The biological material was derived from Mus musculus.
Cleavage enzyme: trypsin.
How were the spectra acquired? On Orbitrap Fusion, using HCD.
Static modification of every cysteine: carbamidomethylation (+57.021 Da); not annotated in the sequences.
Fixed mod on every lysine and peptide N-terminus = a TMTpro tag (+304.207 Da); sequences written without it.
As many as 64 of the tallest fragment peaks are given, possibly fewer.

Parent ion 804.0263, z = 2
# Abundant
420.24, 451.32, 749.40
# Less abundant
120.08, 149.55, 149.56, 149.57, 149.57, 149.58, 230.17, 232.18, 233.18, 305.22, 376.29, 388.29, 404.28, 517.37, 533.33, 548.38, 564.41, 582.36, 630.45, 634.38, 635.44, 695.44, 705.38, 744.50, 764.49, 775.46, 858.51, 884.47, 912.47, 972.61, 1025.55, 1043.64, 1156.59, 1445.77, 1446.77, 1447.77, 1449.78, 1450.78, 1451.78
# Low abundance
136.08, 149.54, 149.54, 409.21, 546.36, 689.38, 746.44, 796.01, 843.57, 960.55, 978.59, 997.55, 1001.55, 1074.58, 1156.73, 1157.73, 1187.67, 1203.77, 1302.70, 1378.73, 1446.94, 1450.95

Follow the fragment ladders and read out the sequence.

With m/z 804.0263 and charge 2+, the precursor has a neutral mass of 1606.038 Da.

y-ion ladder, read starting at the C-terminus, from H2O plus a proton (19.018):
y1 451.32: +432.30 = K(+304.21)
y2 564.41: +113.09 = L/I
y3 635.44: +71.03 = A
y4 764.49: +129.05 = E
y? 1203.77: +439.28 = a gap that this step does not resolve
Going from the last y ion to the whole peptide (MH+): 403.28 = V with the terminal +304.21

For the b series, read from the N-terminus and start from a proton (1.007):
b1 404.28: +403.27 = V with the terminal +304.21
b2 517.37: +113.09 = L/I
b3 630.45: +113.08 = L/I
b4 744.50: +114.05 = N
b5 843.57: +99.07 = V
b6 972.61: +129.04 = E
b7 1043.64: +71.03 = A
b8 1156.73: +113.09 = L/I
(MH+ - H2O) less the final b ion: 432.30 = K(+304.21)

For the matched peptide, VILNVEALK, the calculated mass is 1606.031 Da. Note that the steps do not separate L from I.

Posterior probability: 99%
Peaks accounted for: 305.22 -> cleaved tag; 376.29 -> a1; 404.28 -> b1; 451.32 -> y1; 517.37 -> b2; 564.41 -> y2; 630.45 -> b3; 635.44 -> y3; 744.50 -> b4; 764.49 -> y4; 843.57 -> b5; 972.61 -> b6; 1043.64 -> b7; 1156.73 -> b8; 1157.73 -> b8 isotope; 1203.77 -> y8